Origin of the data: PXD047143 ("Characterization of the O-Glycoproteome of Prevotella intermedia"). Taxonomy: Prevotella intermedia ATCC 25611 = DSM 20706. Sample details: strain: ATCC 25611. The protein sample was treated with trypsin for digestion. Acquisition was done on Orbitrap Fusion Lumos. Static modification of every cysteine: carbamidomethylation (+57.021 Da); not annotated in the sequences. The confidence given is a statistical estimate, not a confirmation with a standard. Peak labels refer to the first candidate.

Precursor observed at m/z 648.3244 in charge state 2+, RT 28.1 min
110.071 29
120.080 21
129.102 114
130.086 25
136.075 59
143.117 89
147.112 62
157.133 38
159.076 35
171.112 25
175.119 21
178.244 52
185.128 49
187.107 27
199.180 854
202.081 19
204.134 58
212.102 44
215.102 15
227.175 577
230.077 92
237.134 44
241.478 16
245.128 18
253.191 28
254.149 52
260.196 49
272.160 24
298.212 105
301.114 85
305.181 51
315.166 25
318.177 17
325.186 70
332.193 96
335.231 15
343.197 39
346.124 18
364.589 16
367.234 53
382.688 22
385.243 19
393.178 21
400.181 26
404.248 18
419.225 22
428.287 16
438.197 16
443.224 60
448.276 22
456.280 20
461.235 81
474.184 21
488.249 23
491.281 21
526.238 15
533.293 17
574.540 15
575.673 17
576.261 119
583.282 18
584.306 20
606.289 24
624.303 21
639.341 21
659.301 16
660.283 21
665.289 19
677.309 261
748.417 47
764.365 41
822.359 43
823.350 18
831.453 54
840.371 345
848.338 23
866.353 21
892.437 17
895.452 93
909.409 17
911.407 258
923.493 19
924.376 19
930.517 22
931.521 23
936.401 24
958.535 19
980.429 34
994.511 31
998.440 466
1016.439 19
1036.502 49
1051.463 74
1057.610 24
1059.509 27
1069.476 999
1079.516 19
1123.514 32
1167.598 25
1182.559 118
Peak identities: 129.10 = y1-H2O, 130.09 = y1-NH3, 136.08 = immonium Y, 147.11 = y1, 157.13 = int LA-CO, 159.08 = int AS, 185.13 = int LA, 187.11 = y2-NH3, 199.18 = a2, 204.13 = y2, 227.18 = b2, 254.15 = int LAS-H2O, 272.16 = int LAS, 298.21 = b3, 315.17 = y3-NH3, 332.19 = y3, 343.20 = int LASA, 346.12 = int TDE, 367.23 = b4-H2O, 385.24 = b4, 393.18 = int ASAY, 428.29 = a5, 443.22 = y4-H2O, 456.28 = b5, 461.24 = y4, 474.18 = int TDEQ, 526.24 = y10-H2O^2, 576.26 = y5, 659.30 = y6-H2O, 660.28 = y6-NH3, 677.31 = y6, 822.36 = y7-H2O, 823.35 = y7-NH3, 840.37 = y7, 911.41 = y8, 980.43 = y9-H2O, 998.44 = y9, 1051.46 = y10-H2O, 1069.48 = y10, 1182.56 = y11
Sequences that fit:
- ILASAYTDEQGK (prob. 99%)
Mods: none
Cleavages seen: 11 of 11
Observed mass: 1294.634 Da
Order not fixed by the main ion series: none
Probable second peptide in the scan: DNAVM[+15.9949]SNVSTLK, 2+, precursor 647.82. Ions: 230.08 = b2, 260.20 = y2, 301.11 = b3, 400.18 = b4, 448.28 = y4, 748.42 = y7, 895.45 = y8